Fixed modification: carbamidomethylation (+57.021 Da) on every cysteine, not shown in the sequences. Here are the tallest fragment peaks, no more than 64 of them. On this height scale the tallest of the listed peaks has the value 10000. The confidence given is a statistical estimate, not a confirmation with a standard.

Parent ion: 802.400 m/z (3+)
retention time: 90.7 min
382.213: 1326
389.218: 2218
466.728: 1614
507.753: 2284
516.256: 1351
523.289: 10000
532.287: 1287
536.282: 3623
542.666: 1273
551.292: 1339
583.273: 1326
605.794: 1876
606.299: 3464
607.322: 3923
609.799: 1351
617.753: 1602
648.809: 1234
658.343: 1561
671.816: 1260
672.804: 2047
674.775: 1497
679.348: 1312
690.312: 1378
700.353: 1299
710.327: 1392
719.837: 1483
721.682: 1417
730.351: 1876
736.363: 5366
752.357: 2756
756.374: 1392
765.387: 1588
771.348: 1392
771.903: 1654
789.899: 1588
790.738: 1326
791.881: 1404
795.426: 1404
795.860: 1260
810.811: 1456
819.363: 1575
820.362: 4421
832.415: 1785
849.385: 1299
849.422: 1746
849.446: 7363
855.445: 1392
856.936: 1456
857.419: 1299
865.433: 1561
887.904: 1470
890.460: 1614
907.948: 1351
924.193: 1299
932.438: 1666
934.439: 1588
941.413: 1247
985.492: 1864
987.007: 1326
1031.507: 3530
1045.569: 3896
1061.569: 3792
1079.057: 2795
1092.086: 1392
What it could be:
#1 TMTLEDQIVQSNPVLEAFGNAK: 0.90
Modifications: none; Elemental formula: C104H169N27O36S; Matched intensity: 35%; Bonds covered: 9 of 21; Precursor neutral mass: 2404.178 Da
Annotation: 389.22 -> y4+, 523.29 -> y10++, 536.28 -> y5+, 607.32 -> y6+, 679.35 -> y13-NH3++, 736.36 -> y7+, 819.36 -> b7+, 832.42 -> y8-NH3+, 849.45 -> y8+, 932.44 -> b8+, 1031.51 -> b9+, 1045.57 -> y10+

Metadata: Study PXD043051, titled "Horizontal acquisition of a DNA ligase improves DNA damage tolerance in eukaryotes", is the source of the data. The sample was prepared from Adineta vaga. The sample: material: whole animal soluble protein extract. Protease: trypsin. The measurements were made on timsTOF Pro.